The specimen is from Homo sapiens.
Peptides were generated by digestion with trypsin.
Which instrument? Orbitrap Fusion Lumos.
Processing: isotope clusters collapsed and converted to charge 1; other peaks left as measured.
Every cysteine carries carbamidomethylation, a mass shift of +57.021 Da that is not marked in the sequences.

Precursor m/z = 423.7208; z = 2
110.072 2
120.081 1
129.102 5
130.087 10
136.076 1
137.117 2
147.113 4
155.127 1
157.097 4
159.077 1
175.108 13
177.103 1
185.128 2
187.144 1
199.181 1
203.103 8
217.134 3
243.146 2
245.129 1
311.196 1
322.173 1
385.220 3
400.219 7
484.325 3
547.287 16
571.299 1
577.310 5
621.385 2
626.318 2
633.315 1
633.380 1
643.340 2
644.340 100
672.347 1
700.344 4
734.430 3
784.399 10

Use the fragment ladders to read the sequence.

Precursor at m/z 423.7208 and 2+, hence neutral mass 845.427 Da.

From the C-terminus, the y series, with water plus one proton (19.018) as its origin:
y1 185.128: +166.110 = R(+10.01)
y3 400.219: +215.091 = a gap that may be N + T, or Q + S (this step gives no order)
y4 547.287: +147.068 = F
y5 644.340: +97.053 = P
Step from the final y ion to the whole peptide (MH+): 202.09 = a gap that may be A + M, or T + T (this step gives no order)

Partial sequence: [202.09]PF[215.091]R[Label:13C(6)15N(4)].

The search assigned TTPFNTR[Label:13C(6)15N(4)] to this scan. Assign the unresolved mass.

TT accounts for the 202.09 gap (calc. 202.095).
NT accounts for the 215.091 gap (calc. 215.091).
Total: 845.427 Da calculated, 845.427 Da from the precursor.

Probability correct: 95%
Interpreted peaks: 120.081 imm(F), 175.108 a2, 185.128 y1, 203.103 b2, 217.134 int. PF-CO, 245.129 int. PF, 400.219 y3, 547.287 y4, 644.340 y5